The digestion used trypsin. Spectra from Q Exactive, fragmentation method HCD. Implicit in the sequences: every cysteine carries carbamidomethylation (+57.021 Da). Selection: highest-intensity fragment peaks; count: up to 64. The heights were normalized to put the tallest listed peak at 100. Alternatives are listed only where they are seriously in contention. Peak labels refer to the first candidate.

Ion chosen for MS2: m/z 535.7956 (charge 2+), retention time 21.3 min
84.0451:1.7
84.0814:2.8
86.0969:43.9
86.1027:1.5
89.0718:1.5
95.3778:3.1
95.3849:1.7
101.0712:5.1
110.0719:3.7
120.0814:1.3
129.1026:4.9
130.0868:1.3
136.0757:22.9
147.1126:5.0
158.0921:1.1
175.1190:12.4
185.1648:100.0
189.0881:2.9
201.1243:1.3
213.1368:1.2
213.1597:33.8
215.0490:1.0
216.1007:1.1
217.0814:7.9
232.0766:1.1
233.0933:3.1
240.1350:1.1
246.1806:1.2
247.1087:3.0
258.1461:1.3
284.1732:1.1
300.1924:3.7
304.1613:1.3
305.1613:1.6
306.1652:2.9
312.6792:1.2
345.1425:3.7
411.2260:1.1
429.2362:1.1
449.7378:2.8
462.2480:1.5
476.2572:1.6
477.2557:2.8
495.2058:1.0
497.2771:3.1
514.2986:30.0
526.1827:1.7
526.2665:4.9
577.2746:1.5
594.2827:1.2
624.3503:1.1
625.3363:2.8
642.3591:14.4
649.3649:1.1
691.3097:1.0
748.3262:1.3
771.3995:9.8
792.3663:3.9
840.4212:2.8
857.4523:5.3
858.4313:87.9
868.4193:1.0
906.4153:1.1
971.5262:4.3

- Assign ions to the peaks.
  y1 175.12 | y2 304.16 | y4 514.30 | y5 642.36 | y6 771.40 | y7 858.43 | b2 213.16 | b3 300.19 | b4 429.24 | y1-NH3 158.09 | y4-NH3 497.28 | y5-H2O 624.35 | y5-NH3 625.34 | y5-H2O 2+ 312.68 | y7-H2O 840.42 | y8-H2O 2+ 477.26 | b4-H2O 411.23 | a2 185.16 | internal SQ[Deamidated]-CO 189.09 | internal IS 201.12 | internal SQ[Deamidated] 217.08 | internal SQ[Deamidated]Q 345.14 | immonium E-H2O 84.05 | immonium L/I 86.10 | immonium Q 101.07

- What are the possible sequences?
  VISQ[Deamidated]QPLER (firm, 99%)